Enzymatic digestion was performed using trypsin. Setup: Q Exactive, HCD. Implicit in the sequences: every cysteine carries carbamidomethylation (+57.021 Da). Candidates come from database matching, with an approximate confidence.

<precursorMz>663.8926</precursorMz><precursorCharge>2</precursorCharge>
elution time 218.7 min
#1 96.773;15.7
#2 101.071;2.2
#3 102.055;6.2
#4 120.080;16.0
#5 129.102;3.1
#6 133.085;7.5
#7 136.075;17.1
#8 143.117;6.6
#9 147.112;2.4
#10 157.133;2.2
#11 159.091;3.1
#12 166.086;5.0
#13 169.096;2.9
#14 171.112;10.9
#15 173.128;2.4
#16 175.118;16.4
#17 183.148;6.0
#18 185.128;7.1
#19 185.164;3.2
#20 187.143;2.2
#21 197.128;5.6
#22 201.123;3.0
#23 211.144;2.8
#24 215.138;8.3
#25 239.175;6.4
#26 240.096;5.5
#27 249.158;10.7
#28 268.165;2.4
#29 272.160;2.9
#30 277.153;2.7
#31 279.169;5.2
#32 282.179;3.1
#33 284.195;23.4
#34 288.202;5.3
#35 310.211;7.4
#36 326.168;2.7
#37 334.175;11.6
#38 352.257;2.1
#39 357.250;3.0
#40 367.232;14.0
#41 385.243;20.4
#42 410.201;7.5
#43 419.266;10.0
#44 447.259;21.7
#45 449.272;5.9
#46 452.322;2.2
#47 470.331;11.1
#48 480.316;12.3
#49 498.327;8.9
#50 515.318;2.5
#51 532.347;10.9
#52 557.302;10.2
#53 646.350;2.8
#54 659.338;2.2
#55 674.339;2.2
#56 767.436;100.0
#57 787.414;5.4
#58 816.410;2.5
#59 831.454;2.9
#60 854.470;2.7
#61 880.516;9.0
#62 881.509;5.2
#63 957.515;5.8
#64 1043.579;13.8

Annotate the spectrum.
y1 175.118
y5 557.302
y7 767.436
y8 880.516
y9 1043.579
b2 171.112
b3 284.195
b4 447.259
a2 143.117
a4 419.266
int IP-28 183.148
int IP 211.144
int IY-28 249.158
int IPG 268.165
int IY 277.153
int GIY 334.175
Imm-Y 136.075

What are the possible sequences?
{"LGIYIPIPGIDR": 0.99}

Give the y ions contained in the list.
y1, y5, y7, y8 and y9.